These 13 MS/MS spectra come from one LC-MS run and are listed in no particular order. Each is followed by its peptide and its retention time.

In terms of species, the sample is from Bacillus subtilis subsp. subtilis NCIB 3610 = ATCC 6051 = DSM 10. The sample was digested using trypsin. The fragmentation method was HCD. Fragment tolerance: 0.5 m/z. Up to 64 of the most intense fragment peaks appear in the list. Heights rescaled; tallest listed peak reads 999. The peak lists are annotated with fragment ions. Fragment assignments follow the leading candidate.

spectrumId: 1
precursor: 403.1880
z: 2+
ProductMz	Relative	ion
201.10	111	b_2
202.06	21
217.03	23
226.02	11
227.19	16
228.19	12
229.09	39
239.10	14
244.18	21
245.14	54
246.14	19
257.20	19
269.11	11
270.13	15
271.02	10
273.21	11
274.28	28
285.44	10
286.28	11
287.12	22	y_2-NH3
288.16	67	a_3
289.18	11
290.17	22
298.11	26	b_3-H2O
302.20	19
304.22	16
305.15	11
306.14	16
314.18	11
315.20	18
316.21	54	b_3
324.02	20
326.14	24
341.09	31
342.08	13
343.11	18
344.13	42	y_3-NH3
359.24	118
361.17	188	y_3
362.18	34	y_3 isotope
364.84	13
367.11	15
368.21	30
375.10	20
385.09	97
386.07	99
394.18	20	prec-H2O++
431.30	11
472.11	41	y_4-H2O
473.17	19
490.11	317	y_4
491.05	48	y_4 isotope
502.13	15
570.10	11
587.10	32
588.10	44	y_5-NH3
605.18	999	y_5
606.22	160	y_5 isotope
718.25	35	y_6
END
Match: SLDEGER (firm, 99%)
tR = 16.2 min

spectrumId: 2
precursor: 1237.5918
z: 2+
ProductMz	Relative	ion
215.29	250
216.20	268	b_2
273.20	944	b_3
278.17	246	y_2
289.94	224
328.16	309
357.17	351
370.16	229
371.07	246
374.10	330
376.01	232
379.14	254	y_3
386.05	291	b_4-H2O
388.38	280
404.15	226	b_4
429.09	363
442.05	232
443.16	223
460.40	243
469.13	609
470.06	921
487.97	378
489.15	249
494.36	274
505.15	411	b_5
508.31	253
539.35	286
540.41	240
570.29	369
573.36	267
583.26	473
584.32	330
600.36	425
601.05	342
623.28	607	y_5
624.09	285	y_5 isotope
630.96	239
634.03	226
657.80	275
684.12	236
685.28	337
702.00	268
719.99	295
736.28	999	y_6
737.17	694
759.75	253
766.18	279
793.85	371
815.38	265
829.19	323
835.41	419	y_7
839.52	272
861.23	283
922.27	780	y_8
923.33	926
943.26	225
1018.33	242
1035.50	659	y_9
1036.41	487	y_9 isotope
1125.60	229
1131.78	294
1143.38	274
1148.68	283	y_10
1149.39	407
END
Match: TNGMTLTEEGYELLSVLEDTMK (firm, 99%)
tR = 77.6 min

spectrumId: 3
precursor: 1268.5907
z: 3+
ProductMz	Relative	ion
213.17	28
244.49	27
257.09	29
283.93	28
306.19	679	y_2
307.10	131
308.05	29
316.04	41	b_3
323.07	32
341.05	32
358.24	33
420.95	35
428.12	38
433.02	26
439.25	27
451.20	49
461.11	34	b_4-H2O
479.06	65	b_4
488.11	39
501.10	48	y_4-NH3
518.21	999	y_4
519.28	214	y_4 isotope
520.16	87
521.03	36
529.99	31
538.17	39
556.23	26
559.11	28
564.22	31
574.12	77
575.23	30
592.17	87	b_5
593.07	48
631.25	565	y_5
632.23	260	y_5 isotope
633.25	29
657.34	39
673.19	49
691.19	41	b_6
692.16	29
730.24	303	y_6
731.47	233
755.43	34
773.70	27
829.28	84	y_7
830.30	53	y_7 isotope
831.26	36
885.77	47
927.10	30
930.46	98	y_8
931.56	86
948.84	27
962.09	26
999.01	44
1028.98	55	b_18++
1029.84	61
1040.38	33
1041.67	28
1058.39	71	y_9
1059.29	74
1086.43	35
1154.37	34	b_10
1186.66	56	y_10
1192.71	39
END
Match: EADYIVFC(+57.02)GVHFMAETADMLTSEQQTVVLPDMR (firm, 99%)
tR = 73.1 min

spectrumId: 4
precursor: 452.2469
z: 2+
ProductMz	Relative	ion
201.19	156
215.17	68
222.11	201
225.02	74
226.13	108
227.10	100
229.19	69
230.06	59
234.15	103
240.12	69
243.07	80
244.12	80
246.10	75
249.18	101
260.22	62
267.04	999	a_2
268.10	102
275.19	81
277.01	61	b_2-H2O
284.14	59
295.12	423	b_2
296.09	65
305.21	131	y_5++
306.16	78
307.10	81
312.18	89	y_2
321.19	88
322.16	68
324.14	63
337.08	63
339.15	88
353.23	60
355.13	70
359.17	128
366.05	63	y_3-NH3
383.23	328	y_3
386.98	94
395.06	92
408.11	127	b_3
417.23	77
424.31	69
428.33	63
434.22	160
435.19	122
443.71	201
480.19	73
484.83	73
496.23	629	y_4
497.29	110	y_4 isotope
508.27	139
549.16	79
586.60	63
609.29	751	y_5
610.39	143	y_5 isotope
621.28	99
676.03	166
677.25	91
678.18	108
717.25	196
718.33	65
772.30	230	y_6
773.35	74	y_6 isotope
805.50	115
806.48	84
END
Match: MYIIAHR (firm, 99%)
tR = 25.2 min

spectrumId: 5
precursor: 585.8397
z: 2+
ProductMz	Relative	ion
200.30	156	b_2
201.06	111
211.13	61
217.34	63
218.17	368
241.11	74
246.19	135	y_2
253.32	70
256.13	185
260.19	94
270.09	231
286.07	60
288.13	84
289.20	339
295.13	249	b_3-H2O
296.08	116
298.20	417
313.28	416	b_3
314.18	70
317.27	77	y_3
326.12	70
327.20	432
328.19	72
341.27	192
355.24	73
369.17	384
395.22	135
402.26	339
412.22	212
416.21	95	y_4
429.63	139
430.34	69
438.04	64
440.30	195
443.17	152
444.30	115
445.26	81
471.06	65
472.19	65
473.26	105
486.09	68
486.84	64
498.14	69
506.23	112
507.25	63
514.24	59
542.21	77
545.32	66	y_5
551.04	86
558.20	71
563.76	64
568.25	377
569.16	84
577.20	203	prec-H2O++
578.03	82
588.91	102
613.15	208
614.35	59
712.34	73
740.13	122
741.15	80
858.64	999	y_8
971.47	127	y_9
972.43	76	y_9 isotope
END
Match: AKIPSEEVAVK (firm, 98%)
tR = 24.3 min

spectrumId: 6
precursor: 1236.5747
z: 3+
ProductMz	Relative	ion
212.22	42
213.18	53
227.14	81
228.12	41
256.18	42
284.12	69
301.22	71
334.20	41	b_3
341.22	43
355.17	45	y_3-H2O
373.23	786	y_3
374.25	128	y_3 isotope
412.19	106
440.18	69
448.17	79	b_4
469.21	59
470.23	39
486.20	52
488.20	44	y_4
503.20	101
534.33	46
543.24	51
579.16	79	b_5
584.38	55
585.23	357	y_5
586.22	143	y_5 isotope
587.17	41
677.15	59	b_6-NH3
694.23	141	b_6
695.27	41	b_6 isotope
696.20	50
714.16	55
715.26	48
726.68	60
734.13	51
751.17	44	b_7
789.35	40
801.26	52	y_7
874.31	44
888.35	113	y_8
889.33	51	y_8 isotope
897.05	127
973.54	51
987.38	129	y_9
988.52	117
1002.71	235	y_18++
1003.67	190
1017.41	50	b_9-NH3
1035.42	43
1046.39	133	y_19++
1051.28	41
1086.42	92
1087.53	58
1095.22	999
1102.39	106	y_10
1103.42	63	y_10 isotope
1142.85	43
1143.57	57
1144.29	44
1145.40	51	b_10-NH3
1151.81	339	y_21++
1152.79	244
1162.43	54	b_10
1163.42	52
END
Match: FGENMDGPWQMINPSPDVQLHVIDVSSEPDPEK (firm, 99%)
tR = 57.5 min

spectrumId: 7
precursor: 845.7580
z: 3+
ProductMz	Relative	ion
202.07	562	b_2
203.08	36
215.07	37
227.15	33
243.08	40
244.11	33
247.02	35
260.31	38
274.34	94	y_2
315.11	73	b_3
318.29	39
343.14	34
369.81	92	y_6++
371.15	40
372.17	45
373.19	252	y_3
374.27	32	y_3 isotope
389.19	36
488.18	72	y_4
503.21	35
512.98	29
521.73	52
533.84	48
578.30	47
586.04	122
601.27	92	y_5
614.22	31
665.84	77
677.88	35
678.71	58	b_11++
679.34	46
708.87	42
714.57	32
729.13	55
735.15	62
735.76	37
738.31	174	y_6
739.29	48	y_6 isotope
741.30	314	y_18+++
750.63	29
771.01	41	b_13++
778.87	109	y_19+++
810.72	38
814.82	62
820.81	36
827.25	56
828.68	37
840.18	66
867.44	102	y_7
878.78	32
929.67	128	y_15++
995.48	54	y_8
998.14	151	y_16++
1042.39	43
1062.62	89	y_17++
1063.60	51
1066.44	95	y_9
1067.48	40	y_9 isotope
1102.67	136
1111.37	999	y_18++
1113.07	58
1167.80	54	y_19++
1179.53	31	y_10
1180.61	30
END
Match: SNLPEHTERYEIAQEHLDVVR (firm, 99%)
tR = 31.8 min

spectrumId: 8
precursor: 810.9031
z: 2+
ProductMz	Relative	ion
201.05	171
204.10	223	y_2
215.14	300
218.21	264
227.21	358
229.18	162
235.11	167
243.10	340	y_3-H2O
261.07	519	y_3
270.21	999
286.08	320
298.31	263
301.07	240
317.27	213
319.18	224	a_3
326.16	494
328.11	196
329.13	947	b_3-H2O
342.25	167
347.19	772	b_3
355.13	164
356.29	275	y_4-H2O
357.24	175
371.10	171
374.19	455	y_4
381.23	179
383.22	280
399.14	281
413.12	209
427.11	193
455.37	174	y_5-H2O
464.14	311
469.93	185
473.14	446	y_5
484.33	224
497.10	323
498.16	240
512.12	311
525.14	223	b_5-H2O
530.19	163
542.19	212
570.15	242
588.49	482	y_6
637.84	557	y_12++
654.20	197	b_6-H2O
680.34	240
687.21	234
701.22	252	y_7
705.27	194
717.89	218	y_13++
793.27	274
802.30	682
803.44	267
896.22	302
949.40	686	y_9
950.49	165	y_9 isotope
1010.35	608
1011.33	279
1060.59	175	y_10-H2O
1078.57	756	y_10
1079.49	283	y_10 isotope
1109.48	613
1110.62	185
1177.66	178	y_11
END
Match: EGC(+57.02)PVEFTLDVIGGK (firm, 99%)
tR = 53.3 min

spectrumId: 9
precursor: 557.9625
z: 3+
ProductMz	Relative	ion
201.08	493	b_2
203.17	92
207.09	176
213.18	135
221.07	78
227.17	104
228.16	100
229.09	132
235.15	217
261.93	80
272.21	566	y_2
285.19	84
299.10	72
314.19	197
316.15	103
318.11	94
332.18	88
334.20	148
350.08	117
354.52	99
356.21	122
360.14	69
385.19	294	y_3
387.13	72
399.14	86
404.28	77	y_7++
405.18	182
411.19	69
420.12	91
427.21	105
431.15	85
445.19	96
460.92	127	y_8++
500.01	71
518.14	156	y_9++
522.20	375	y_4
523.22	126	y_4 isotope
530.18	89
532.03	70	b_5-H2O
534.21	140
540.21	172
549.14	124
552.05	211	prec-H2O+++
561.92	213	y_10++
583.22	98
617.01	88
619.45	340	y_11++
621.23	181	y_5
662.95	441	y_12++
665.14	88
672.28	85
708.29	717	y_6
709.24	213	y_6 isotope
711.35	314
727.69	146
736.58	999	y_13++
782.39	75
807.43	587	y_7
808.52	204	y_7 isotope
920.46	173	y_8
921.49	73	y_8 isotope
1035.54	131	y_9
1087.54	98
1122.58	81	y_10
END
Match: TVFSDSDIVSVHLPR (firm, 99%)
tR = 45.1 min

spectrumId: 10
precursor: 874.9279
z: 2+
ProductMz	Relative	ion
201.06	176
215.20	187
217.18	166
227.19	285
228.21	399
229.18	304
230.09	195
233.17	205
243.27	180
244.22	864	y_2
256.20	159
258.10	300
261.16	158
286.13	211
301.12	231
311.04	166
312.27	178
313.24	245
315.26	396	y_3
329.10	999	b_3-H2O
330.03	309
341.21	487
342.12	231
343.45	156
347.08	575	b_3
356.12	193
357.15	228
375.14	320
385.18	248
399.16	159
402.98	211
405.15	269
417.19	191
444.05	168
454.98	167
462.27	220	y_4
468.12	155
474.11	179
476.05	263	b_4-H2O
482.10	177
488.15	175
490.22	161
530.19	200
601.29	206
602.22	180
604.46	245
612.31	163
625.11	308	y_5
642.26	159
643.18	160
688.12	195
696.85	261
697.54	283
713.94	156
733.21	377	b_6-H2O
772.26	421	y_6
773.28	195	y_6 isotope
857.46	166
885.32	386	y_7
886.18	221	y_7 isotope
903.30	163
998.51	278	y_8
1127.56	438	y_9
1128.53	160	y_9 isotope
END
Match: EGC(+57.02)FQEIIFYFAPK (good, 90%)
tR = 64.9 min

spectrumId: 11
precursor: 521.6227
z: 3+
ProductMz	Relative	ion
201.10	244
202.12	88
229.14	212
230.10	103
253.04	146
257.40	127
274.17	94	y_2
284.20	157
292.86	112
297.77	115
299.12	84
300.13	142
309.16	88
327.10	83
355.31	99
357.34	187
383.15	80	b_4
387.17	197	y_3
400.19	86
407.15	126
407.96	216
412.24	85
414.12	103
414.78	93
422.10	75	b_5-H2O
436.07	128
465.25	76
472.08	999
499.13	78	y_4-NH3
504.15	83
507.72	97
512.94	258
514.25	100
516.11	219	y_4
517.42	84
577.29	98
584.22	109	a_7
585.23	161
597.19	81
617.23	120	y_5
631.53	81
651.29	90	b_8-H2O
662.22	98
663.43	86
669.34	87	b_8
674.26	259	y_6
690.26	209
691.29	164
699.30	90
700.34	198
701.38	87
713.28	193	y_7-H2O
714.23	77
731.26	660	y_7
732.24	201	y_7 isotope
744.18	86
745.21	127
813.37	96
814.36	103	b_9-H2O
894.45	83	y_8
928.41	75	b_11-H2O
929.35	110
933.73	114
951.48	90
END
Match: IGIVGATGYGGTELVR (firm, 99%)
tR = 42.6 min

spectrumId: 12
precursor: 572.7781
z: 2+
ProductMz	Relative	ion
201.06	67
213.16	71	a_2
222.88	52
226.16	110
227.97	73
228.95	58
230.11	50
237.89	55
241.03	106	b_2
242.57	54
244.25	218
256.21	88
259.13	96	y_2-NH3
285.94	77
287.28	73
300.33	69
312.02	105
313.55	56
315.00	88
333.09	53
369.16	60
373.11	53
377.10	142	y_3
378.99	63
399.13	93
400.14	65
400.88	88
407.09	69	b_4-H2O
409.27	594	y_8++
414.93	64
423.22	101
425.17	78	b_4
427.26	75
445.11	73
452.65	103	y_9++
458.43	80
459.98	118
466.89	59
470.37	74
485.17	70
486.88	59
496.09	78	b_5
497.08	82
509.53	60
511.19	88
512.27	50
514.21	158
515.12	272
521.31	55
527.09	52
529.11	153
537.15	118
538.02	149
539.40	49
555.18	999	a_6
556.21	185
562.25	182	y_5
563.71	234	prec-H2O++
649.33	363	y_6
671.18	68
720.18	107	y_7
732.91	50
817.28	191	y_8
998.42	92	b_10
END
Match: (-17.03)-QESPASGKTEK (firm, 99%)
tR = 15.5 min

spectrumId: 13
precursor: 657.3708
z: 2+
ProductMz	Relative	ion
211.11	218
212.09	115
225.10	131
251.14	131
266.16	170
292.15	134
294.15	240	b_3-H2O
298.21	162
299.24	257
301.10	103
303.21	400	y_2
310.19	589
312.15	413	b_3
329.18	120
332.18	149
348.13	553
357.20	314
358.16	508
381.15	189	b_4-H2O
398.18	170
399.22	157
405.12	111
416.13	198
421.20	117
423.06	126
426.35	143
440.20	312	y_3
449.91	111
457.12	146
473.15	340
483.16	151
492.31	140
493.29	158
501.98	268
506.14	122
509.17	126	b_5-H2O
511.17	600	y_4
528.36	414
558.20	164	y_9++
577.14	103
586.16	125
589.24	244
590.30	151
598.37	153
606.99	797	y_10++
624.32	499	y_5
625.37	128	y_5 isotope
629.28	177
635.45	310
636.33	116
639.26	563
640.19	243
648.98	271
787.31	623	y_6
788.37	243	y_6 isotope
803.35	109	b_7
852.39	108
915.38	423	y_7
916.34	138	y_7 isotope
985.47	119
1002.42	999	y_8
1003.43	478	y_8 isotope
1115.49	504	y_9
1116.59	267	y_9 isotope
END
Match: TPLSQYLAHKR (firm, 99%)
tR = 27.3 min